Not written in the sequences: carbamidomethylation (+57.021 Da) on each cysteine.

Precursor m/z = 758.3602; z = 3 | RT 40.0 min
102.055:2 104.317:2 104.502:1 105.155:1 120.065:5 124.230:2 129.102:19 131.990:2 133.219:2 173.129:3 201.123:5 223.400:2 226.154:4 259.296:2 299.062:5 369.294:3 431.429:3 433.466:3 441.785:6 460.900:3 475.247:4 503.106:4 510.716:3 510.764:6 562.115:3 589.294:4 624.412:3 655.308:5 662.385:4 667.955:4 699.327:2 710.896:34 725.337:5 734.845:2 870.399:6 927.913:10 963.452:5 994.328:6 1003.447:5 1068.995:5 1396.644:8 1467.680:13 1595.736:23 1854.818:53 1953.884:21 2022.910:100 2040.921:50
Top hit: RKGGSYTQAASSDSAQGSDVSLT
ID confidence: 99%
PTMs: none
Intensity explained: 70%
Bond coverage: 11 of 22
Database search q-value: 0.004
Protein's organism: Homo sapiens
Measured neutral mass: 2272.059 Da
Peak labels:
102.06	y(1)-H2O
120.07	y(1)
173.13	int SL-CO
201.12	int SL
475.25	b(9)(2+)
510.76	b(10)(2+)
655.31	b(13)(2+)
725.34	b(15)-H2O(2+)
870.40	b(18)(2+)
927.91	b(19)(2+)
1069.00	b(22)-NH3(2+)
1396.64	b(14)
1467.68	b(15)
1595.74	b(16)
1854.82	b(19)
1953.88	b(20)
2022.91	b(21)-H2O
2040.92	b(21)

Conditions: The sample is from Homo sapiens. A protease was not used on the sample before the peptides were measured. Spectrometer: Orbitrap Fusion Lumos.